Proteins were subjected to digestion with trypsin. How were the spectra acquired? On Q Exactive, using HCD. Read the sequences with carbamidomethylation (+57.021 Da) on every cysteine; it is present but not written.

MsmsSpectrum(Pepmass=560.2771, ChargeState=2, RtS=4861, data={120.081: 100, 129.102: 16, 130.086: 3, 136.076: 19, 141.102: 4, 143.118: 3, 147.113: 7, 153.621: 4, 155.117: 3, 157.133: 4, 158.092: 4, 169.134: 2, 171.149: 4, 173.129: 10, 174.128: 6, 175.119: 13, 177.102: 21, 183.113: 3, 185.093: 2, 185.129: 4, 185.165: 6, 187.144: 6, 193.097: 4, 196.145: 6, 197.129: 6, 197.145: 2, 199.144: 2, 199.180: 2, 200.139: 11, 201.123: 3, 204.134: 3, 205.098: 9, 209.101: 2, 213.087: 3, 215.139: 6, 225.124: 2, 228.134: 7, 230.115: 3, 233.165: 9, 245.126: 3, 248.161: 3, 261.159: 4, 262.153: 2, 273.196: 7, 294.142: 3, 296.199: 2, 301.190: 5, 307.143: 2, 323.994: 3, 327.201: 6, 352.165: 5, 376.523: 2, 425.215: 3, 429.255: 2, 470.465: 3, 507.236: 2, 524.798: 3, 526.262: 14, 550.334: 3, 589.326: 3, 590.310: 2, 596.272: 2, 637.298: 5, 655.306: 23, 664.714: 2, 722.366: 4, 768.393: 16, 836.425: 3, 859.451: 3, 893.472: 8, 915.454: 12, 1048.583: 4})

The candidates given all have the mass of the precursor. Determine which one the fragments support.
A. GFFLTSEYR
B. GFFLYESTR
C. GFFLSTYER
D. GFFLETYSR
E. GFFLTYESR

Answer: D

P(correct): 99%
Matched peaks:
175.119	y(1)+ +R
262.153	y(2)+ +S
425.215	y(3)+ +Y
526.262	y(4)+ +T
655.306	y(5)+ +E
768.393	y(6)+ +L
915.454	y(7)+ +F
205.098	b(2)+ +GF
352.165	b(3)+ +F
158.092	y(1)-NH3+
245.126	y(2)-NH3+
637.298	y(5)-H2O+
177.102	a(2)+
233.165	int FL-CO
261.159	int FL
120.081	F immonium
136.076	Y immonium